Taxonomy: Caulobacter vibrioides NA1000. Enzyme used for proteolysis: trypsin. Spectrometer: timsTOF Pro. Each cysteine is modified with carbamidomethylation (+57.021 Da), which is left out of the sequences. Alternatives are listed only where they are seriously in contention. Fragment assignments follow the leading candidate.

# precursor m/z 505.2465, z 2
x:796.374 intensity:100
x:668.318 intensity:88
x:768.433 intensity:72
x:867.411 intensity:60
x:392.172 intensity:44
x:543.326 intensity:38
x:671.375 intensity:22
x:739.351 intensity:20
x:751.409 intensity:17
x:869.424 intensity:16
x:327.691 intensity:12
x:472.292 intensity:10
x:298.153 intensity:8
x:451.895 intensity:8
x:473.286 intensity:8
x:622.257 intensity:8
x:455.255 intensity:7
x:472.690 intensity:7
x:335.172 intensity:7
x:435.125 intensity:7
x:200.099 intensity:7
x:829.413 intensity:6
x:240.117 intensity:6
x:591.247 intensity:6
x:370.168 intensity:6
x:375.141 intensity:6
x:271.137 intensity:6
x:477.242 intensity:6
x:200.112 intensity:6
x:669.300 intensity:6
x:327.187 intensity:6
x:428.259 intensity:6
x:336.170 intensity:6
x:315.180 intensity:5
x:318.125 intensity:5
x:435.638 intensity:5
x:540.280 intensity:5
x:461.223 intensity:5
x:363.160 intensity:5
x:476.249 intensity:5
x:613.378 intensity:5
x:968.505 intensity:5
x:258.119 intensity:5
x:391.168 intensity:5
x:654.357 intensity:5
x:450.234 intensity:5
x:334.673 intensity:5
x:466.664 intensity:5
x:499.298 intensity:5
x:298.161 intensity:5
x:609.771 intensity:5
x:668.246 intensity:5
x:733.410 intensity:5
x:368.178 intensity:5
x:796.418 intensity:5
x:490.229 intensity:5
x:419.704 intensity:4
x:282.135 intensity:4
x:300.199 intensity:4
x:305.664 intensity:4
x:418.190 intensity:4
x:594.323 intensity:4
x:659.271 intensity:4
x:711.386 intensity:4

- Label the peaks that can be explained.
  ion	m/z
y3+ +GCR	392.172
y5+ +YI	668.318
y6+ +A	739.351
y7+ +G	796.374
y8+ +A	867.411
b4+	271.137
y2-NH3+	318.125
y3-NH3+	375.141

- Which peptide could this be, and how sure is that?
  AAAGAYIGCR
Match confidence: 99%